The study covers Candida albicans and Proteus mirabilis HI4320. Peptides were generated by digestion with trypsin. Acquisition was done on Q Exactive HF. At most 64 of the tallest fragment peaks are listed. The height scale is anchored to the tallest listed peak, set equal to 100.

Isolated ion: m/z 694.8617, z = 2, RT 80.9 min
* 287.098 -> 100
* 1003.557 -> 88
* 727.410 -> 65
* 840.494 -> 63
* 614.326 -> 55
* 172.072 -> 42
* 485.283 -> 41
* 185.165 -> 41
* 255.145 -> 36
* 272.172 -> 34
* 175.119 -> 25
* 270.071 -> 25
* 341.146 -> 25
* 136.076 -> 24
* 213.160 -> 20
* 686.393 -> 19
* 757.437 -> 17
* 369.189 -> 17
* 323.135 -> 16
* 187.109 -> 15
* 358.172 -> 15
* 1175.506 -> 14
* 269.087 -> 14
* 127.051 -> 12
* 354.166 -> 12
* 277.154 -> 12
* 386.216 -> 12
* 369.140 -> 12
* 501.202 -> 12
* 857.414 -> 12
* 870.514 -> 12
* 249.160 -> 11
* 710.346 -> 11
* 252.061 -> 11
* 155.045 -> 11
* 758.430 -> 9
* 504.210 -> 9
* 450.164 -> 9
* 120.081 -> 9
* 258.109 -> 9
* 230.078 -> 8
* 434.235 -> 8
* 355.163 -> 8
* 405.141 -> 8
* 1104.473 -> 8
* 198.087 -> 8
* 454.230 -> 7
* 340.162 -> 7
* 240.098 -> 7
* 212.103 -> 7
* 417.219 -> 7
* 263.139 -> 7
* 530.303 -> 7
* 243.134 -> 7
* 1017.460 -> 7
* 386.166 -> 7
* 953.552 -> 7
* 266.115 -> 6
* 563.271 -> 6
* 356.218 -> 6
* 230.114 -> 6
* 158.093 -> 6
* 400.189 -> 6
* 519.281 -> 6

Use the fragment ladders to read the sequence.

Neutral precursor mass: 1387.709 Da, from m/z 694.8617 at charge 2+.

Reading the y ions from the C-terminus, with water plus a proton (19.018) as the start:
y1 175.119: +156.101 = R
y2 272.172: +97.053 = P
y3 386.216: +114.044 = N
y4 485.283: +99.067 = V
y5 614.326: +129.043 = E
y6 727.410: +113.084 = L/I
y7 840.494: +113.084 = L/I
y8 1003.557: +163.063 = Y
From the final y ion to the whole peptide (MH+): 385.16 = a gap, left open

Reading from the N-terminal end, the b series starts at a proton (1.007):
b2 172.072: +171.065 = a gap that may be G + N (this step gives no order)
b3 287.098: +115.026 = D
b4 386.166: +99.068 = V

So far the sequence reads <gap 171.065>DVYLLEVNPR, with masses in place of the unread parts. Leu and Ile weigh the same, so both are written L.

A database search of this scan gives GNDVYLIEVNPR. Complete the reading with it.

171.065 = GN (calculated 171.064)
Calculated mass 1387.710 Da; observed 1387.709 Da.

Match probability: 0.99
Labelled peaks:
Imm-Y: 136.076
b2-NH3: 155.045
y1-NH3: 158.093
b2: 172.072
y1: 175.119
int. NP: 212.103
int. ND: 230.078
int. IE: 243.134
int. YL-CO: 249.160
y2-NH3: 255.145
int. VY: 263.139
b3-H2O: 269.087
b3-NH3: 270.071
y2: 272.172
int. YL: 277.154
b3: 287.098
int. LIE: 356.218
a4: 358.172
b4-NH3: 369.140
y3-NH3: 369.189
b4: 386.166
y3: 386.216
y4: 485.283
int. YLIE: 519.281
y5: 614.326
y6: 727.410
y7: 840.494
y8: 1003.557